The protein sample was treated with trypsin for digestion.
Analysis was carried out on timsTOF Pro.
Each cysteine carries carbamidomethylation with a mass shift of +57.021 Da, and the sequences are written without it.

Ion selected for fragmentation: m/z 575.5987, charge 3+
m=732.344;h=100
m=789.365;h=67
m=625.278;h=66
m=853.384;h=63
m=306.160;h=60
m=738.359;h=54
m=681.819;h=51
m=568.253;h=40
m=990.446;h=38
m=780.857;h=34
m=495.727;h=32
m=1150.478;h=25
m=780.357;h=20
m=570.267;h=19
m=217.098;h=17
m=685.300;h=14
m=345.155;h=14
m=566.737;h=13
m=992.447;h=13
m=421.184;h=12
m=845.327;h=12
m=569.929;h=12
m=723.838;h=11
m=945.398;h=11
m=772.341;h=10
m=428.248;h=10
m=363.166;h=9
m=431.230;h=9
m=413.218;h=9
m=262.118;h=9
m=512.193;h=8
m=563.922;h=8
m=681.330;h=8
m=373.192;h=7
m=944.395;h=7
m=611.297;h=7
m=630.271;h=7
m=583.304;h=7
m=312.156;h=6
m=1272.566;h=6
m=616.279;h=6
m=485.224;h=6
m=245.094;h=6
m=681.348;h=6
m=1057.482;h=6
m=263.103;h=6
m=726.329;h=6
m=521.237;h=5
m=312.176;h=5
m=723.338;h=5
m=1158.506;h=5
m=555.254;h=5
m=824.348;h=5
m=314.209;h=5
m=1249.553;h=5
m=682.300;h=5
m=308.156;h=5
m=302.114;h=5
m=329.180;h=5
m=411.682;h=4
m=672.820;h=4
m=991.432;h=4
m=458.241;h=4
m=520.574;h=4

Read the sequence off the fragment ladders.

Neutral mass 1723.774 Da (precursor m/z 575.5987, 3+).

y ions, from the C-terminus, starting at water plus a proton (19.018):
y2 306.160: +287.142 = a mass that would fit M + R, or T + W
y3 421.184: +115.024 = D
y4 568.253: +147.069 = F
y5 681.330: +113.077 = L/I
y6 738.359: +57.029 = G
y7 853.384: +115.025 = D
y8 990.446: +137.062 = H
y9 1150.478: +160.032 = C(+57.02)
y10 1249.553: +99.075 = V
What is left from the last y ion to MH+: 475.23 = a gap, left open

b series, reading in from the N-terminus, initial value a proton (1.007):
b2 262.118: +261.111 = a mass that would fit F + N
b3 363.166: +101.048 = T

Between the cleavages of b 363.166 and y 1249.553, by the precursor mass: 113.07 = L/I

Sequence with mass gaps: <261.111>TLVCHDGLFD<287.142>. Read L as L or I.

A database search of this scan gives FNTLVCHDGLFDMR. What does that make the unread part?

261.111: FN, 261.111 by calculation
287.142: MR, 287.142 by calculation
The whole peptide comes to 1723.781 Da, against 1723.774 measured.

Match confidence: 0.99
Peaks accounted for: 306.160 = y2, 421.184 = y3, 568.253 = y4, 681.330 = y5, 738.359 = y6, 853.384 = y7, 990.446 = y8, 495.727 = y8++, 1150.478 = y9, 1249.553 = y10, 625.278 = y10++, 681.819 = y11++, 732.344 = y12++, 789.365 = y13++, 262.118 = b2, 363.166 = b3, 566.737 = y9-H2O++, 616.279 = y10-H2O++, 672.820 = y11-H2O++, 723.338 = y12-H2O++, 723.838 = y12-NH3++, 780.357 = y13-H2O++, 780.857 = y13-NH3++, 245.094 = b2-NH3, 345.155 = b3-H2O, 458.241 = b4-H2O, 485.224 = b8-H2O++, 570.267 = b10-H2O++, 569.929 = p-NH3+++, 263.103 = internal-FD, 314.209 = internal-TLV, 329.180 = internal-NTL, 373.192 = internal-LVC, 428.248 = internal-NTLV, 512.193 = internal-VCHD